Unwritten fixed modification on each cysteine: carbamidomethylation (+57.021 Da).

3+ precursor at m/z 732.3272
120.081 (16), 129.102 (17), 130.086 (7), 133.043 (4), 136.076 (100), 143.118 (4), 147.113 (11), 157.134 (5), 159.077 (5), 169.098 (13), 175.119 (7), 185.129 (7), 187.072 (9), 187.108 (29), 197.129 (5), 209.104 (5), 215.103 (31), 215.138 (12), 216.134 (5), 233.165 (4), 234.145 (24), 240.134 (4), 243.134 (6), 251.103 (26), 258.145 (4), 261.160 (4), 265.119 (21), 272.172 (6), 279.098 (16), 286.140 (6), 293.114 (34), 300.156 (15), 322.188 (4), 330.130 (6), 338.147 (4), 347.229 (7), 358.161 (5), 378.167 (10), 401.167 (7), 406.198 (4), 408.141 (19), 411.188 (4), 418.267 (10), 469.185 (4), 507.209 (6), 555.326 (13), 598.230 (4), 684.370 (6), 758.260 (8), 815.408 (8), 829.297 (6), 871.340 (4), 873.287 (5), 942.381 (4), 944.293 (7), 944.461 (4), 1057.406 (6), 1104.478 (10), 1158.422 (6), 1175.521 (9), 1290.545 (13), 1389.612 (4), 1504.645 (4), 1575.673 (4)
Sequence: VDYEIADVDACEMEHAISK (99%)
Mods: only the fixed ones
Monoisotopic mass: 2193.9558 Da
Intensity explained: 81%
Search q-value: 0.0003
Source protein: Transcriptional regulator MntR (TDE_0114, Q73RH4)
Position in protein: 99-117
Peaks accounted for: y1-H2O 129.102, y1-NH3 130.086, immonium C(cam) 133.043, immonium Y 136.076, y1 147.113, internal-IA-CO 157.134, internal-AD-CO 159.077, internal-IA 185.129, internal-AD 187.072, a2 187.108, internal-HA 209.104, b2 215.103, internal-EI-CO 215.138, y2-H2O 216.134, y2 234.145, internal-EI 243.134, internal-DY-CO 251.103, internal-YE-CO 265.119, internal-DY 279.098, internal-ADV 286.140, internal-YE 293.114, internal-IAD 300.156, internal-HAI 322.188, internal-DVD 330.130, internal-EHA 338.147, y3 347.229, b3 378.167, internal-ADVD 401.167, internal-YEI 406.198, internal-DYE 408.141, y4 418.267, internal-MEHA 469.185, b4 507.209, y5 555.326, y6 684.370, y7 815.408, y8 944.461, y9 1104.478, y10 1175.521, y11 1290.545, y12 1389.612, y13 1504.645, y14 1575.673

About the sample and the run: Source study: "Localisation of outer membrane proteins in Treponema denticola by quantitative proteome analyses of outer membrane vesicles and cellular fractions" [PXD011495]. The sample comes from Treponema denticola ATCC 35405. Recorded for this sample: strain: ATCC 35405. Proteolytic enzyme: trypsin. MS/MS on Q Exactive, fragmentation by HCD.